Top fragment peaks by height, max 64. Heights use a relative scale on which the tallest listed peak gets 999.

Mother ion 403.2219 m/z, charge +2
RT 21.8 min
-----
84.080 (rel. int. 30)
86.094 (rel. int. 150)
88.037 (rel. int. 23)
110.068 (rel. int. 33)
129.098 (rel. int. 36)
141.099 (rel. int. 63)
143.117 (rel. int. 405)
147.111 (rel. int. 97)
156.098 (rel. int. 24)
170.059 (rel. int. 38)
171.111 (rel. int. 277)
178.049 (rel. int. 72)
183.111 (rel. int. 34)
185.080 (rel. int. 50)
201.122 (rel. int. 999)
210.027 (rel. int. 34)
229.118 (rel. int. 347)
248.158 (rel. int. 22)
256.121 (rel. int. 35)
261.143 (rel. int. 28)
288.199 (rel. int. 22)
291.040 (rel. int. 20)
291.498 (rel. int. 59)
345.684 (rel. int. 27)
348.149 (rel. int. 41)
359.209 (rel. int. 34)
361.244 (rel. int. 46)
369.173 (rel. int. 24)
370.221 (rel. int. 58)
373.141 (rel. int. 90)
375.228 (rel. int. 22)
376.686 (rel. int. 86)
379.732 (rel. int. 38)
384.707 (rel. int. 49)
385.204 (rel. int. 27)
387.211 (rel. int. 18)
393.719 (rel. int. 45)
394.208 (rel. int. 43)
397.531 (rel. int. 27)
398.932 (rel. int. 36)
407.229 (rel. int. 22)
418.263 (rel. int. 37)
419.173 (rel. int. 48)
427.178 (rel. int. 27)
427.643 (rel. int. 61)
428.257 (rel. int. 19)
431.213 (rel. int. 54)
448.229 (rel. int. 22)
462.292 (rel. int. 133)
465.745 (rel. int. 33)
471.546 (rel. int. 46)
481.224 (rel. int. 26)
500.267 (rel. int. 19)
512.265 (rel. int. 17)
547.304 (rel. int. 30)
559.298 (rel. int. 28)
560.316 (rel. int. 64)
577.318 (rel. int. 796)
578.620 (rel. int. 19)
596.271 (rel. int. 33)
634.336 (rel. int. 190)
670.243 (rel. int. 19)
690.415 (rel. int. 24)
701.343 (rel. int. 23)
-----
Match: DIDTITK (0.90)
Chemical formula: C34H60N8O14; Calculated mass: 804.4229 Da; Precursor mass error: +7.9 ppm; Share of listed intensity explained: 51%; Backbone bonds with an ion: 5 of 6; Protein: ATP synthase subunit O (L484_012522, W9QMG5); Protein positions: 187-193; Neutral mass: 804.429 Da; Residues whose order the peaks leave open: D1-I2
Assigned peaks: imm K-NH3 84.080 | imm L/I 86.094 | y1 147.111 | a2 201.122 | b2 229.118 | y2 248.158 | y3 361.244 | precursor-H2O++ 394.208 | b4-H2O 427.178 | int. DTIT 431.213 | y4 462.292 | y5 577.318

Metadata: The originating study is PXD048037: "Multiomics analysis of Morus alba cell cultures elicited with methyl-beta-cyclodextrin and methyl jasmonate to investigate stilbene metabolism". Sample species: Morus alba. Sample conditions: material: suspension culture cells; extract: total protein, phenol extraction, tryptic digest. Cleaved with trypsin. Mass spectrometer: 6550 iFunnel Q-TOF LC/MS. Fragmentation method: CID.